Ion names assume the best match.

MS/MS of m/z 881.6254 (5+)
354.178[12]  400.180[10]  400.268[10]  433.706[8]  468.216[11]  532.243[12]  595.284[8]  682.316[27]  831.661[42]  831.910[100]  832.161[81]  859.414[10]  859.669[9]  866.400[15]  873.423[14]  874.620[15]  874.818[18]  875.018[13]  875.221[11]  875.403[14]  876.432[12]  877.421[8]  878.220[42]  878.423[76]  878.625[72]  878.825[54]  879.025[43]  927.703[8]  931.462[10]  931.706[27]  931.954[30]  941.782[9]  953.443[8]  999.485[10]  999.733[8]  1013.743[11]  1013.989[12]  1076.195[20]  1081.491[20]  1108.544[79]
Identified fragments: 400.268: y3 +PKR, 1076.195: y26³⁺, 1108.544: y27³⁺ +P, 354.178: b4, 595.284: b7 +GPS, 682.316: b8 +S, 866.400: b10 +PS, 1081.491: b12 +SQ, 878.220: prec-NH3⁵⁺, 400.180: int. PSSQ, 878.423: prec-NH3⁵⁺ isotope, 878.625: prec-NH3⁵⁺ 2nd isotope, 878.825: prec-NH3⁵⁺ 3rd isotope
Proposed sequence: PGAQGPSSPSSQPPGLHPHEWTYEEQFKQLYELDADPKR, 0.60
Neutral mass: 4403.091 Da

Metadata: Sample details: run type: standard. Ions fragmented via HCD. Source: synthetic peptides.